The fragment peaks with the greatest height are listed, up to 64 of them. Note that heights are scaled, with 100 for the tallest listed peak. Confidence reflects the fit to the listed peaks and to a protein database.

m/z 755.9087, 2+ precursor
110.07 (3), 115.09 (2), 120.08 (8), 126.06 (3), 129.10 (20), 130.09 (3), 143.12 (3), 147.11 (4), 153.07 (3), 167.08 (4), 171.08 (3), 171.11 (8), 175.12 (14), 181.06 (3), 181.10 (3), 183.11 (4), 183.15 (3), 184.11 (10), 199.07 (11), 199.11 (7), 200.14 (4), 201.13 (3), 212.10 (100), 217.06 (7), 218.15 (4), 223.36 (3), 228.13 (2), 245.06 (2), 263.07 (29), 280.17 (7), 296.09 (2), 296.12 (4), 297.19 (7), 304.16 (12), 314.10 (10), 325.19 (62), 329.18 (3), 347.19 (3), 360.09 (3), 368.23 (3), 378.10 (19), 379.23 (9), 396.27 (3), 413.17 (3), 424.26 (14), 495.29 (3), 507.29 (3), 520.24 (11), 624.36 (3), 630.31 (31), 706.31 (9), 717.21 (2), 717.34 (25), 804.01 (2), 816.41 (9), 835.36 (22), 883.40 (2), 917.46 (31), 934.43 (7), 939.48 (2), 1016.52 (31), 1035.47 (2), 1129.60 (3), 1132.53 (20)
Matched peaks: 147.11 (y1); 218.15 (y2); 347.19 (y3); 630.31 (y6); 717.34 (y7); 816.41 (y8); 917.46 (y9); 1016.52 (y10); 1129.60 (y11); 171.11 (b2); 495.29 (b5); 129.10 (y1-H2O); 130.09 (y1-NH3); 200.14 (y2-H2O); 201.13 (y2-NH3); 329.18 (y3-H2O); 143.12 (a2); 325.19 (internal-PNI); 413.17 (internal-PGEE); 424.26 (internal-PNIV)
Top candidate: VAPNIVTVSPGEEAK (high, 99%)
Modified residues: none
Chemical formula: C66H111N17O23
Monoisotopic mass: 1509.8039 Da
Matched intensity: 41%
Protein match: EDC4-like protein pdc1 beta-propeller domain-containing protein (SMACR_04128, A0A8S8ZG54)
Species: Sordaria macrospora
Measured neutral mass: 1509.803 Da

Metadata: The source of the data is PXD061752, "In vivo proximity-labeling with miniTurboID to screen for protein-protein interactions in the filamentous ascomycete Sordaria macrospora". Sampled organism(s): Sordaria macrospora. Sample details: material: mycelium, biotin affinity-enriched proteins; medium: Biomalt maize medium. Digestion protease: trypsin. Run on Q Exactive HF. Note that fragments of known charge are reported as if singly charged.